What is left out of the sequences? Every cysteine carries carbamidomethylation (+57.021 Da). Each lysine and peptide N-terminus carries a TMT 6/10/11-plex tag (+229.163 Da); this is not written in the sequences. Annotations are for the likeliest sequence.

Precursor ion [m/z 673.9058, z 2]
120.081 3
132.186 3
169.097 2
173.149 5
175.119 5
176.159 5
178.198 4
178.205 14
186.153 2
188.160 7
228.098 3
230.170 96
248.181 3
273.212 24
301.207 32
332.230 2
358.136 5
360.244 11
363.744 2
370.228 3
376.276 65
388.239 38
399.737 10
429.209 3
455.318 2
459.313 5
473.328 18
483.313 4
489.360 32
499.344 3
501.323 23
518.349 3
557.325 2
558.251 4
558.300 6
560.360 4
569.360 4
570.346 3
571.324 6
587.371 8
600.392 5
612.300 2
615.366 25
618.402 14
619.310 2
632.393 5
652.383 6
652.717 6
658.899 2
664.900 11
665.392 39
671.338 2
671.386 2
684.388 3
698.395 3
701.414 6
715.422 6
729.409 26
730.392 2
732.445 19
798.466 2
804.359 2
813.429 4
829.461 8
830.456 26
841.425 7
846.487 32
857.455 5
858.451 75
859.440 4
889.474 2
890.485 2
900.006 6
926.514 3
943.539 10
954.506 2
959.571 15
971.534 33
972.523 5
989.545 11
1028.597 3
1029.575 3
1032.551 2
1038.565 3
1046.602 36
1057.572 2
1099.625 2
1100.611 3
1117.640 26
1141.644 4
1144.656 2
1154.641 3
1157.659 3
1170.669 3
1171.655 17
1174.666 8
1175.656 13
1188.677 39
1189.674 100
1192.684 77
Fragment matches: 376.276 y1 | 489.360 y2 | 618.402 y3 | 732.445 y4 | 846.487 y5 | 959.571 y6 | 1046.602 y7 | 301.207 b1 | 388.239 b2 | 501.323 b3 | 615.366 b4 | 729.409 b5 | 858.451 b6 | 971.534 b7 | 600.392 y3-18 | 715.422 y4-17 | 829.461 y5-17 | 1028.597 y7-18 | 1029.575 y7-17 | 370.228 b2-18 | 483.313 b3-18 | 841.425 b6-17 | 954.506 b7-17 | 273.212 a1 | 360.244 a2 | 473.328 a3 | 587.371 a4 | 701.414 a5 | 830.456 a6 | 943.539 a7 | 664.900 precursor-18^2 | 665.392 precursor-17^2 | 358.136 internal-NNE | 429.209 internal-SLNN | 230.170 whole tag
Candidate: ASLNNEIK, 99%
Mods: only the fixed ones
Formula: C53[13C]8H105N13[15N]2O18
Monoisotopic mass: 1345.7971 Da
Precursor mass error: -0.0 ppm
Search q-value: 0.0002
Protein: Apolipoprotein B-100 (Apob, E9Q414)
Precursor neutral mass: 1345.797 Da

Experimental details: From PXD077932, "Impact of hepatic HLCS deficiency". The sample material stems from Mus musculus. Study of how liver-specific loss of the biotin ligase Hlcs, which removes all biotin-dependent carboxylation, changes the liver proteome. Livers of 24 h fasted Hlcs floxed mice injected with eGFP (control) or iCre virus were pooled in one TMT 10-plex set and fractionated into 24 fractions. Sample details: run type: fraction series; material: liver; genotype: Hlcs floxed; time: 24 h fasted; tmt mix: eGFP-injected control and iCre-injected Hlcs liver knockout; fraction: 2. The digest was prepared with trypsin. Recorded with HCD fragmentation (instrument: Orbitrap Fusion Lumos).